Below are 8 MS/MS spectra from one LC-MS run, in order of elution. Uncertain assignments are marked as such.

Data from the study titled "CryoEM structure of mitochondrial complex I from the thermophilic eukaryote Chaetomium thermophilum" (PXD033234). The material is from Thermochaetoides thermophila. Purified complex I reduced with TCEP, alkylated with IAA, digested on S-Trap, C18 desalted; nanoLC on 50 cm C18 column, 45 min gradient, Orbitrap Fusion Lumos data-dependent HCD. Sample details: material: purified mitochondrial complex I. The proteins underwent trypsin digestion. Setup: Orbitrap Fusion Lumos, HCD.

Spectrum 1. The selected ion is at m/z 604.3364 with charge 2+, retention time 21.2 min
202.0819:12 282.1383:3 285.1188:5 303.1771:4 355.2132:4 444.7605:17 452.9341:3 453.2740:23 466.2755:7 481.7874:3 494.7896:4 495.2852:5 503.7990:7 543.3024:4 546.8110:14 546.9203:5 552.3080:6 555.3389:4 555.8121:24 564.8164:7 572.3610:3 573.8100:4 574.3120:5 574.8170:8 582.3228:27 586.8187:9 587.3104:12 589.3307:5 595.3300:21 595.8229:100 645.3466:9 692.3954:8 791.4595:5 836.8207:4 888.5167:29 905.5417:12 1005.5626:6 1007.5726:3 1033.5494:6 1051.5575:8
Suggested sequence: NSTPVHLRQR, probability 95%
Calculated monoisotopic mass: 1206.6582 Da
Precursor mass error: +0.1 ppm
Bonds covered: 6 of 9
From protein: NADH-ubiquinone oxidoreductase (CTHT_0010950, G0S0R3)
Order not fixed by the main ion series: N1-S2, P4-V5, L7-R8
Ions assigned: 202.08 is b2, 285.12 is b3-H2O, 303.18 is y2, 355.21 is y5^2, 444.76 is y7-NH3^2, 453.27 is y7^2, 494.79 is y8-H2O^2, 495.29 is y8-NH3^2, 503.80 is y8^2, 555.34 is y4-NH3, 572.36 is y4, 595.33 is p-H2O^2, 595.82 is p-NH3^2, 692.40 is y5-NH3, 791.46 is y6-NH3, 888.52 is y7-NH3, 905.54 is y7, 1005.56 is a9, 1033.55 is b9

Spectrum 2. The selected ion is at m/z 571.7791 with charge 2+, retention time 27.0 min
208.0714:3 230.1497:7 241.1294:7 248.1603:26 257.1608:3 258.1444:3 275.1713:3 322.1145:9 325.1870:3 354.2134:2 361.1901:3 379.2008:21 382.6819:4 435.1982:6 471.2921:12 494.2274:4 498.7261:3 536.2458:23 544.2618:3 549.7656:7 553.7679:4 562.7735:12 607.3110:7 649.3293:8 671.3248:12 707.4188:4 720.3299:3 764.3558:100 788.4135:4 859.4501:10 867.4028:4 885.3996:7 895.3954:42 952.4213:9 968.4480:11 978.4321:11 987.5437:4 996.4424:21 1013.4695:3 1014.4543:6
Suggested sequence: unassigned

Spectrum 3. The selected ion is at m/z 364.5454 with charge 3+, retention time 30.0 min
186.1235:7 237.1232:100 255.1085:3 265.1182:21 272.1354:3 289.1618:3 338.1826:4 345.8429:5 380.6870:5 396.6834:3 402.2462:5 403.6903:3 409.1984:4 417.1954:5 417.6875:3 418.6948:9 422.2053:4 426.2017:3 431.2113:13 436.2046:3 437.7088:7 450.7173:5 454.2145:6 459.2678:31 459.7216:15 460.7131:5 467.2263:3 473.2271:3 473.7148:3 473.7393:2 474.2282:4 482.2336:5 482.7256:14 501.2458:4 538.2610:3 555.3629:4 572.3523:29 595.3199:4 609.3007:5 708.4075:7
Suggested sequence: GINVLKEYR, probability 75%
Ions assigned: 289.16 is y4-H2O^2, 338.18 is y2, 467.23 is y3, 595.32 is y4, 708.41 is y5

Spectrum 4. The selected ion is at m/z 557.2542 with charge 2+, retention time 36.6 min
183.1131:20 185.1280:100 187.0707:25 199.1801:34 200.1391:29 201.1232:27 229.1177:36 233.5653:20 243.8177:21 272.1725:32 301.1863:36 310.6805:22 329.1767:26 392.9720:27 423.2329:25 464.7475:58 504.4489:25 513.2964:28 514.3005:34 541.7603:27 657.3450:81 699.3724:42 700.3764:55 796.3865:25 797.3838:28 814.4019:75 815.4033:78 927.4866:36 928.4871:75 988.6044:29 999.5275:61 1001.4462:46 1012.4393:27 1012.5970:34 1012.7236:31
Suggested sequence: not identified

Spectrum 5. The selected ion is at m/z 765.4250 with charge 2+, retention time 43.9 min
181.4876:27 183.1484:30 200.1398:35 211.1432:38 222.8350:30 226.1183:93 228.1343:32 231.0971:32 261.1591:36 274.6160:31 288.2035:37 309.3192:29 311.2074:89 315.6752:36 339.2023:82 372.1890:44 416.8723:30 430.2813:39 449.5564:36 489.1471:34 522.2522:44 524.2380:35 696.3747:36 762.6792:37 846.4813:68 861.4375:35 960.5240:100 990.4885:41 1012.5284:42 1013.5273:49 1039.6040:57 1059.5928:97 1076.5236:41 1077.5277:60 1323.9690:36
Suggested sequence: SLGNVVNPLYAINR, probability 90%
Calculated monoisotopic mass: 1528.8362 Da
Precursor mass error: -0.5 ppm
Bonds covered: 4 of 13
From protein: Probable methionine--tRNA ligase, mitochondrial (CTHT_0061510, G0SFC0)
Order not fixed by the main ion series: S1-N4, P8-R14
Ions assigned: 372.19 is b4, 846.48 is y7, 960.52 is y8, 1059.59 is y9

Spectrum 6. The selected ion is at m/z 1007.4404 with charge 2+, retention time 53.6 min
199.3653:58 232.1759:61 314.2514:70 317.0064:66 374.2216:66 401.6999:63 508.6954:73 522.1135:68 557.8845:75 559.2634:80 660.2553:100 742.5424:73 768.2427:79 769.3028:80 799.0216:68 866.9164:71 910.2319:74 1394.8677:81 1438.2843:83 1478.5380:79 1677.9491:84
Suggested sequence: unidentified

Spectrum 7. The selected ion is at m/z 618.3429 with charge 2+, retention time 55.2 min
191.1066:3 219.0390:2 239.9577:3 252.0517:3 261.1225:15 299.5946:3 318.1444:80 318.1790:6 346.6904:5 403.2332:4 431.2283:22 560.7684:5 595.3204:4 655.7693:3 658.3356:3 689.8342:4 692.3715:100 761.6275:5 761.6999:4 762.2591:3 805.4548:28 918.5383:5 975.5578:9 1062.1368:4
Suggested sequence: no peptide assigned

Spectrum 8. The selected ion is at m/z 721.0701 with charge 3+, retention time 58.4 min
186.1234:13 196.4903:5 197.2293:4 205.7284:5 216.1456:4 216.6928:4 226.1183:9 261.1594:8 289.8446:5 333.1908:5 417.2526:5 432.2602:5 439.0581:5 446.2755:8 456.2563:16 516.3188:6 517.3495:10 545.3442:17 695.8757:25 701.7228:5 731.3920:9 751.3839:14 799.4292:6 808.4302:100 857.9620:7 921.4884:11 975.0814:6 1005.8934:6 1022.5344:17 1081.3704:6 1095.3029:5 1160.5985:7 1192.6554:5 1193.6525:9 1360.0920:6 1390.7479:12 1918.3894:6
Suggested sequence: not identified
Several fragments fit a peptide of similar m/z: GKFLVPGAPTGLTGLGTHPSPR (3+, m/z 720.73): 186.12 is b2, 333.19 is b3, 446.28 is b4, 456.26 is y4, 545.34 is b5, 751.38 is y7, 921.49 is y9, 1022.53 is y10, 1390.75 is y14